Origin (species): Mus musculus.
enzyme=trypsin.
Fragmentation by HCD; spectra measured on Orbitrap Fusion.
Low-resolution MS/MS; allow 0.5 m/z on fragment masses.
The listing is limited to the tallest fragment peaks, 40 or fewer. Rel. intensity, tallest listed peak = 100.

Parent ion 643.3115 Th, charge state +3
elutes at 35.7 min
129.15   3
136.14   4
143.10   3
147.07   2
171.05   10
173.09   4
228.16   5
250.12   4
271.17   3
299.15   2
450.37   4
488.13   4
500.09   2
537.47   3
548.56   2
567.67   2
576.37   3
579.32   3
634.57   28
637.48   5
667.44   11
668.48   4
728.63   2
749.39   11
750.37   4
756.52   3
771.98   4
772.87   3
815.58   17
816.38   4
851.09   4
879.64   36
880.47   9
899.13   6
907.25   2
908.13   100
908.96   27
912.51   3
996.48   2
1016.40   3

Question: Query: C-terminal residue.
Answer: Lysine, i.e. K.

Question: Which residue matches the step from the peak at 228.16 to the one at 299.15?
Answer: The gap is 70.99, which matches alanine (A), residue mass 71.04.

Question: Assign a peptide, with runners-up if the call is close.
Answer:
* IGGASSRGENSYGLETVCK (99%)

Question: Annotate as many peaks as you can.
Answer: 129.15 is y1-H2O | 136.14 is imm. Y | 143.10 is a2 | 147.07 is y1 | 171.05 is b2 | 228.16 is b3 | 250.12 is y2 | 271.17 is a4 | 299.15 is b4 | 450.37 is y4 | 579.32 is y5 | 749.39 is y7 | 750.37 is y7 isotope | 771.98 is y14++ | 815.58 is y15++ | 851.09 is y16++ | 879.64 is y17++ | 908.13 is y18++ | 912.51 is y8 | 1016.40 is b11